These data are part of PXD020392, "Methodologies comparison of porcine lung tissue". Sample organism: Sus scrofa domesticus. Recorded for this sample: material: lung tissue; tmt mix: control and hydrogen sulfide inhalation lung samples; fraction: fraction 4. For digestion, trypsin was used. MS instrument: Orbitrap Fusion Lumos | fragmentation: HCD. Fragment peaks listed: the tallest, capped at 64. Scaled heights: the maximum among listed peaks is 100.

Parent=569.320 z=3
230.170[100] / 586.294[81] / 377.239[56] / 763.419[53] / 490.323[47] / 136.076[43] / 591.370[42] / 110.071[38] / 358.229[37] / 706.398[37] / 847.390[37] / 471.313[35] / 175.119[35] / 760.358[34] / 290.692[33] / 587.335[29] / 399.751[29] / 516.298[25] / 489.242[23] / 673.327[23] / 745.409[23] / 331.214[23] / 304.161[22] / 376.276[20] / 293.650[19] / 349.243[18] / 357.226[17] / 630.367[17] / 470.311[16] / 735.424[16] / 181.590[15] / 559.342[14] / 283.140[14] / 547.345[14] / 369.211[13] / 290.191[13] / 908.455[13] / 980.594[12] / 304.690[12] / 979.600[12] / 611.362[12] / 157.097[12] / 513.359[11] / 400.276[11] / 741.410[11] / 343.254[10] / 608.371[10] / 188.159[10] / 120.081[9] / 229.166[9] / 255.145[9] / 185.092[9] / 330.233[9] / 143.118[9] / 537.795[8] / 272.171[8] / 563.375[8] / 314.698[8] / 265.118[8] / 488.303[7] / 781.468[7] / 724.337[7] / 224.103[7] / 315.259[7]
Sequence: [TMT6plex]-ITEGYDGLTVRPR
Confidence in the match: strong, 90%
PTMs: a TMT 6/10/11-plex tag on the N-terminus | Bond coverage: 6 of 12 | Precursor neutral mass: 1704.938 Da
Matched peaks: 175.119 (y(1)), 272.171 (y(2)), 314.698 (y(5)++), 399.751 (y(7)++), 343.254 (b(1)), 630.367 (b(4)), 908.455 (b(6)), 255.145 (y(2)-NH3), 611.362 (y(5)-NH3), 781.468 (y(7)-NH3), 315.259 (a(1)), 136.076 (Imm-Y), 230.170 (whole tag)